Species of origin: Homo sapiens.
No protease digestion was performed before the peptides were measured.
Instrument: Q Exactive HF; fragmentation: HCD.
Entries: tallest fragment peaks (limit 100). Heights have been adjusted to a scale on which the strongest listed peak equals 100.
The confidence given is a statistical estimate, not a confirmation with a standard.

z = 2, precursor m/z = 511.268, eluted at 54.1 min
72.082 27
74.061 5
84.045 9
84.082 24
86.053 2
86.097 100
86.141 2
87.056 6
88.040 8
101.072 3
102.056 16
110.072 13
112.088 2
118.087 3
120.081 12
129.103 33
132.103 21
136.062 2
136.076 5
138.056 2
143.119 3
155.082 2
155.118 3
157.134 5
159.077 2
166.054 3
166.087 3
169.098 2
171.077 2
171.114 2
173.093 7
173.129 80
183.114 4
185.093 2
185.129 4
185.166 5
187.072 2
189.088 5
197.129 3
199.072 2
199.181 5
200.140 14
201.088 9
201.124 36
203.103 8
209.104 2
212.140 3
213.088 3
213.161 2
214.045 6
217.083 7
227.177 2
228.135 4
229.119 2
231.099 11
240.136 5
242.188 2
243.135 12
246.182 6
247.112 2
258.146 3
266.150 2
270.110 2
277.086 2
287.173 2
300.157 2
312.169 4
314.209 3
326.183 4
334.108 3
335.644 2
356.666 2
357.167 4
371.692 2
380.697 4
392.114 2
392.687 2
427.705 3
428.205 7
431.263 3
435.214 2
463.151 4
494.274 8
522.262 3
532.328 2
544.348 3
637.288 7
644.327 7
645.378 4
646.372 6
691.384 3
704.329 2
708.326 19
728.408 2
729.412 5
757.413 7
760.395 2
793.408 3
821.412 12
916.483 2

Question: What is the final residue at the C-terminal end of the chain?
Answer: V = valine.

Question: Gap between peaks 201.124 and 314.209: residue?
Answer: Observed 113.085, residue mass 113.084, matched to leucine or isoleucine (L/I).

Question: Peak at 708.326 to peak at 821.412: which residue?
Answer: A difference of 113.086 is observed; it matches leucine or isoleucine (L/I), residue mass 113.084.

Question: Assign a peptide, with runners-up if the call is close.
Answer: SLIADM(ox)EKV
Assignment confidence: 0.99

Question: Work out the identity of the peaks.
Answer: 118.087 [y1]; 246.182 [y2]; 522.262 [y4]; 637.288 [y5]; 708.326 [y6]; 821.412 [y7]; 201.124 [b2]; 314.209 [b3]; 644.327 [y6-CH4SO]; 757.413 [y7-CH4SO]; 916.483 [y8-H2O]; 183.114 [b2-H2O]; 173.129 [a2]; 157.134 [int IA-CO]; 159.077 [int AD-CO]; 185.129 [int IA]; 187.072 [int AD]; 199.181 [int LI-CO]; 227.177 [int LI]; 240.136 [int EK-H2O]; 258.146 [int EK]; 277.086 [int M(ox)E]; 300.157 [int IAD]; 334.108 [int ADM(ox)]; 392.114 [int DM(ox)E]; 463.151 [int ADM(ox)E]; 72.082 [immonium V]; 84.045 [immonium E-H2O]; 84.082 [immonium K-NH3]; 86.097 [immonium L/I]; 88.040 [immonium D]; 102.056 [immonium E]

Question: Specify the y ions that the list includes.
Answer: y1, y2, y4, y5, y6 and y7.

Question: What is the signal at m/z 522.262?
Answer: Assignment for m/z 522.262: y4, i.e. the last 4 residues (MEKV), charge 1+.